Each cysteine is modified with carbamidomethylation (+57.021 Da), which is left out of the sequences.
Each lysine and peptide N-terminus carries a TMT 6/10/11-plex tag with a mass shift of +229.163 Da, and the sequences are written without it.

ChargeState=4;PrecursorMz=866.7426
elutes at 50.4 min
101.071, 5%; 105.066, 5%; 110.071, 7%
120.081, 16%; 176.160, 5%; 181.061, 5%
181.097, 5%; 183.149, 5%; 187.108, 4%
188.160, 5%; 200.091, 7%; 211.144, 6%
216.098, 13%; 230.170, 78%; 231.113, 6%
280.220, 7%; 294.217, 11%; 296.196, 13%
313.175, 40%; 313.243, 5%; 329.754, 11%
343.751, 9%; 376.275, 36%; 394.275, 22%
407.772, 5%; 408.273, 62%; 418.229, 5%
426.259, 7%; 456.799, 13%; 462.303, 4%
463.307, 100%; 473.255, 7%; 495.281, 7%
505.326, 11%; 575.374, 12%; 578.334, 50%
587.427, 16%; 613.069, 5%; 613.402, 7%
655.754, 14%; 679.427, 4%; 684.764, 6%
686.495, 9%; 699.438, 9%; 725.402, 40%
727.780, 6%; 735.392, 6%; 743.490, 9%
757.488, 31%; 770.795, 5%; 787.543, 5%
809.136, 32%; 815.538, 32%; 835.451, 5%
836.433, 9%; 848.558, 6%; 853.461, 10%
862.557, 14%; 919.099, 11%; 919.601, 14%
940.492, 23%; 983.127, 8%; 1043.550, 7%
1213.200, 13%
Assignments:
* 376.275 = y1
* 463.307 = y2
* 578.334 = y3
* 725.402 = y4
* 853.461 = y5
* 940.492 = y6
* 587.427 = b1
* 294.217 = b1^2+
* 686.495 = b2
* 343.751 = b2^2+
* 815.538 = b3
* 408.273 = b3^2+
* 456.799 = b4^2+
* 505.326 = b5^2+
* 757.488 = b7^2+
* 862.557 = b9^2+
* 575.374 = b9^3+
* 919.099 = b10^2+
* 613.069 = b10^3+
* 983.127 = b11^2+
* 655.754 = b11^3+
* 684.764 = b12^3+
* 727.780 = b13^3+
* 770.795 = b14^3+
* 1213.200 = b15^2+
* 809.136 = b15^3+
* 835.451 = y5-H2O
* 836.433 = y5-NH3
* 418.229 = y5-H2O^2+
* 787.543 = a3
* 183.149 = int PL-CO
* 187.108 = int VS
* 211.144 = int PL
* 216.098 = int QS
* 699.438 = int PPFK
* 101.071 = immonium Q
* 120.081 = immonium F
* 230.170 = cleaved tag
* 613.402 = b10^3+ iso1
* 919.601 = b10^2+ iso1
What it could be: {"KVEPPFKPLLQSEEDVSQFDSK": "almost certain"}
Mods: only the fixed ones
Chemical formula: C147[13C]16H259N31[15N]4O46
Error: -0.3 ppm
Intensity explained: 79%
Bonds covered: 19 of 21
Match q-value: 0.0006
Protein match: Ribosomal protein S6 kinase beta-1 (Rps6kb1, Q8BSK8)
Measured neutral mass: 3462.941 Da
Order not fixed by the main ion series: F6-K7, P8-L9

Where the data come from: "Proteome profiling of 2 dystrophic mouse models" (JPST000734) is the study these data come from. The sample derives from Mus musculus. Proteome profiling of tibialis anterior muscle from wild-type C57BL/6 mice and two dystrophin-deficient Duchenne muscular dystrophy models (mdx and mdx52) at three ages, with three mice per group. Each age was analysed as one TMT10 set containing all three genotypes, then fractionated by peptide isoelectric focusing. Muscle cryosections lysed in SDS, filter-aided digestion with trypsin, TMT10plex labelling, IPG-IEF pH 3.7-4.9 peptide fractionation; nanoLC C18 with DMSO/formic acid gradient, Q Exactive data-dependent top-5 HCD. The proteins had been digested by trypsin. The peptide ions were fragmented by HCD; the mass spectrometer was Q Exactive.